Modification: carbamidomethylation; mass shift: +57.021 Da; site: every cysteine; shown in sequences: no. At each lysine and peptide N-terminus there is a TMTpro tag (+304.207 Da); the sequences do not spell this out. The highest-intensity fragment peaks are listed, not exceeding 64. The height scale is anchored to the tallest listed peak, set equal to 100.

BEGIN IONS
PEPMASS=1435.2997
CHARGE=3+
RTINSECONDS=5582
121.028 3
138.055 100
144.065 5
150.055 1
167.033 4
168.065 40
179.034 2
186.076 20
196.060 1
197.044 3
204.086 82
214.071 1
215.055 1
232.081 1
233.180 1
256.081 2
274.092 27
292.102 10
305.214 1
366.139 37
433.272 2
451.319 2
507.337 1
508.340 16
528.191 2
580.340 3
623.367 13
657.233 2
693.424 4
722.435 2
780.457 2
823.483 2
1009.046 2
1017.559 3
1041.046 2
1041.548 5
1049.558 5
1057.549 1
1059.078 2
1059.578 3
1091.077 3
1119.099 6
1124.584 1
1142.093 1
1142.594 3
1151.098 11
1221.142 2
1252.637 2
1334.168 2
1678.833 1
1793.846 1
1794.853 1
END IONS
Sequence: GAFISN[Glycan:HexNAc4Hex5NeuAc2]FSM[Oxidation]TVDGK isolated at M+1
Reliability: 90%
Modifications: an N-glycan of composition HexNAc4Hex5NeuAc2 on N6 and oxidation on M9
Formula: C165[13C]14H286N24[15N]4O89S
Theoretical neutral mass: 4301.8786 Da
Organism: Homo sapiens
Neutral mass: 4302.877 Da (M+1 peak)
Explained peaks: [(138.06, "HexNAc fragment oxonium"), (204.09, "HexNAc oxonium"), (168.07, "HexNAc-2H2O oxonium"), (366.14, "HexHexNAc oxonium"), (274.09, "NeuAc-H2O oxonium"), (186.08, "HexNAc-H2O oxonium"), (508.34, "y2"), (623.37, "y3"), (1151.10, "Y1 2+"), (292.10, "NeuAc oxonium"), (144.07, "HexNAc fragment oxonium"), (1049.56, "Y0 2+"), (693.42, "b4"), (580.34, "b3"), (722.44, "y4"), (1252.64, "Y2 2+"), (528.19, "Hex2HexNAc oxonium"), (657.23, "HexHexNAcNeuAc oxonium"), (823.48, "y5"), (451.32, "y1"), (780.46, "b5"), (433.27, "b2"), (1057.55, "y7"), (305.21, "whole tag")]

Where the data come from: The sample was obtained from Homo sapiens. Proteins were cut into peptides with trypsin. The measurements used Orbitrap Exploris 480 as the mass spectrometer and HCD for fragmentation.